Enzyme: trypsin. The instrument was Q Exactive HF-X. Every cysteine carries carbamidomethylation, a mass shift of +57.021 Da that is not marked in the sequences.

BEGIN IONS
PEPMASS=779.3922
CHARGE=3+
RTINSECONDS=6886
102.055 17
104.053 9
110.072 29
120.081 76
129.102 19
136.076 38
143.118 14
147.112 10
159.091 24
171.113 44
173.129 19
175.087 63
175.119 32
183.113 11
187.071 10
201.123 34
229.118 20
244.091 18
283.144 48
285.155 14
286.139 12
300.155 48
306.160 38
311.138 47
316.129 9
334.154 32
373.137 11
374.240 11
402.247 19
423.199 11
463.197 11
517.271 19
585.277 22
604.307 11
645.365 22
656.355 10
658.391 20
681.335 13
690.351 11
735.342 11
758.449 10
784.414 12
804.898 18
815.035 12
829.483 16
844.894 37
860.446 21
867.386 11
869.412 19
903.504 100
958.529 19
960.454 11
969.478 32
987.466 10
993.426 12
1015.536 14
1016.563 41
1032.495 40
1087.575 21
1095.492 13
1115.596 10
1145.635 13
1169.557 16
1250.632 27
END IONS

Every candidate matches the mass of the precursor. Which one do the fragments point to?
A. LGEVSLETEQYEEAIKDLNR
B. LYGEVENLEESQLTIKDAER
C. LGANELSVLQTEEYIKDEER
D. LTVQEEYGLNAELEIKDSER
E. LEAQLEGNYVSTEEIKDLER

Answer: A
Matching b and y ions: 14 for A, 1 for B, 3 for C, 1 for D and 2 for E.

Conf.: firm
Labelled peaks:
175.119,y1
402.247,y3
517.271,y4
645.365,y5
758.449,y6
829.483,y7
958.529,y8
1087.575,y9
1250.632,y10
804.898,y13 2+
869.412,y14 2+
969.478,y16 2+
171.113,b2
300.155,b3
681.335,y11-NH3 2+
143.118,a2
286.139,GEV internal
102.055,immonium E
136.076,immonium Y
Further peaks fit a co-eluting peptide: FWEVISDEHGIDPTGTYHGDSDLQLER, 4+, precursor 779.86. Ions: b2 334.154, b3 463.197, y5 658.391, y7 860.446, y9 1032.495, y10 1169.557